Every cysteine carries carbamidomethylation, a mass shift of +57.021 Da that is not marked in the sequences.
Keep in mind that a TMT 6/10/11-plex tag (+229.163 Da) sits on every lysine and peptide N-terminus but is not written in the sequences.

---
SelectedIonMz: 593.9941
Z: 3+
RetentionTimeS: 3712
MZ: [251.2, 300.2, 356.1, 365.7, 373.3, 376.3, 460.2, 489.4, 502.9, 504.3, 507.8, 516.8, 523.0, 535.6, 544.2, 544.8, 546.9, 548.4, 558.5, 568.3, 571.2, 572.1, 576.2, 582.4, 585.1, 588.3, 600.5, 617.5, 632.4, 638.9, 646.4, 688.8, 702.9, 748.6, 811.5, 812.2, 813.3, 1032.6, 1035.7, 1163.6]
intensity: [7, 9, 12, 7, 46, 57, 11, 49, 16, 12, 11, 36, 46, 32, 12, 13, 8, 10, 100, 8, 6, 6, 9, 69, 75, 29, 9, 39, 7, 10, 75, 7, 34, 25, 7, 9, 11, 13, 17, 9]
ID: RDEDSSLMQLK (confident, 99%)
Mods: only the fixed ones; Molecular formula: C69[13C]8H132N18[15N]2O25S; Calculated monoisotopic mass: 1778.9602 Da; Backbone bonds with an ion: 8 of 10
Interpreted peaks:
  251.2 b2(2+)
  365.7 y4-18(2+)
  373.3 b4(2+)
  376.3 y1
  460.2 b6(2+)
  489.4 y2
  507.8 b7-18(2+)
  516.8 b7(2+)
  576.2 y8(2+)
  582.4 b8(2+)
  588.3 parent-18(3+)
  600.5 y3-17
  617.5 y3
  646.4 b9(2+)
  688.8 y10-18(2+)
  702.9 b10(2+)
  748.6 y4
  1032.6 b7
  1035.7 y7
  1163.6 b8

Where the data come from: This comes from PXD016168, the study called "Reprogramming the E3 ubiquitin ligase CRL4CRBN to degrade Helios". The analysed material came from Homo sapiens. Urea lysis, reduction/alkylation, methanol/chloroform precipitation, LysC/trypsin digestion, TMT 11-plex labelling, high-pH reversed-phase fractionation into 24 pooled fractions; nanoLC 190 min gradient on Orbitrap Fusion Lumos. Experimental condition: run type: fraction series; strain: Jurkat; material: cells; health: T-cell acute lymphoblastic leukemia cell line; time: 4 hours; tmt channels: vehicle (DMSO) x3, ALV1 1 µM, ALV2 1 µM; fraction: 23. Proteolytic enzyme: trypsin. Fragment spectra were generated by CID and measured on Orbitrap Fusion Lumos. Fragments were measured at unit resolution, so match them within 0.5 m/z.